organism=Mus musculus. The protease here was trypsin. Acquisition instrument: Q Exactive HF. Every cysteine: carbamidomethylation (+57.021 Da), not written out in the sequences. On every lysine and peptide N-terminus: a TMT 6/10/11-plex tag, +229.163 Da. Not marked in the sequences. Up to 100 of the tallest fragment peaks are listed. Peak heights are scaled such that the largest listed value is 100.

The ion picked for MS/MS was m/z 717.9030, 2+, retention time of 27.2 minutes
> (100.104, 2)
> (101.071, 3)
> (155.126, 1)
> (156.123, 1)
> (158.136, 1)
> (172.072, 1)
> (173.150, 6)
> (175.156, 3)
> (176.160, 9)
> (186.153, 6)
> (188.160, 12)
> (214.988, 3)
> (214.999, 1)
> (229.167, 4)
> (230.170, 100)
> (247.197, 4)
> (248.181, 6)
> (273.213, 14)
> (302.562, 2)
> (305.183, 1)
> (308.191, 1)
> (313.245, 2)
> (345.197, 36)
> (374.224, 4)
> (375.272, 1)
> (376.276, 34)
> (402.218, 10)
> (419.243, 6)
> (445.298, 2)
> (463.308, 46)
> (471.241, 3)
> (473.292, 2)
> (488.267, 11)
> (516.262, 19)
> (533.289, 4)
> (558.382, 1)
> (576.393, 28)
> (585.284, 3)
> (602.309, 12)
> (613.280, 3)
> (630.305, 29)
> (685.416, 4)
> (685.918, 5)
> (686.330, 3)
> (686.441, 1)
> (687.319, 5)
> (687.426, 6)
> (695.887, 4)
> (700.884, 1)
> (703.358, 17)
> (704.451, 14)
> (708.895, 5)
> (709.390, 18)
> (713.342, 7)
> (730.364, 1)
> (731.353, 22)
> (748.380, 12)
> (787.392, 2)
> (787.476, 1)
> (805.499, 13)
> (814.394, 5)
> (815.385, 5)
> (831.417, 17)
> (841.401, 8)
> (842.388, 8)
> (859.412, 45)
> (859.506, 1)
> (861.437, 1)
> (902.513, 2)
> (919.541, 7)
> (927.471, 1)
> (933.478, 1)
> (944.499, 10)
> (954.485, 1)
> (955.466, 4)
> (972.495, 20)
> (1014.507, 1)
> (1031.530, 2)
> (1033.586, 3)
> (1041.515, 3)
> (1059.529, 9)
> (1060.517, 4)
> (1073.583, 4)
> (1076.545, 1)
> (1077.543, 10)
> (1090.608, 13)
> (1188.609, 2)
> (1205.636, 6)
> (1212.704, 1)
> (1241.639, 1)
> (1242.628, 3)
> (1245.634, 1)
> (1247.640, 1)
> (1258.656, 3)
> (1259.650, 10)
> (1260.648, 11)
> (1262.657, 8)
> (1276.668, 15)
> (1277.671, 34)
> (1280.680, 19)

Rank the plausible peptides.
{"DGNNTQLSK": "almost certain"}

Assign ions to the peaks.
230.170 = cleaved tag, 463.308 = y2, 859.412 = b6, 345.197 = b1, 376.276 = y1, 630.305 = b4, 576.393 = y3, 731.353 = b5, 972.495 = b7, 516.262 = b3, 709.390 = precursor-NH3++, 831.417 = a6, 703.358 = a5, 704.451 = y4, 1090.608 = y8, 805.499 = y5, 602.309 = a4, 488.267 = a3, 944.499 = a7, 402.218 = b2, 1059.529 = b8, 842.388 = b6-NH3, 841.401 = b6-H2O, 713.342 = b5-H2O, 919.541 = y6, 687.426 = y4-NH3, 708.895 = precursor-H2O++, 374.224 = a2, 955.466 = b7-NH3, 1073.583 = y8-NH3, 1041.515 = b8-H2O, 613.280 = b4-NH3, 1033.586 = y7, 101.071 = immonium Q, 445.298 = y2-H2O, 1031.530 = a8, 902.513 = y6-NH3, 686.441 = y4-H2O, 172.072 = internal GN, 954.485 = b7-H2O, 558.382 = y3-H2O

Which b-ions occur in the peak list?
b1, b2, b3, b4, b5, b6, b7 and b8.

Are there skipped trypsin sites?
No.

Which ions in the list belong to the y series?
y1, y2, y3, y4, y5, y6, y7 and y8.

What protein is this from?
Protein S100-A11 (S100a11, P50543), residues 23 to 31.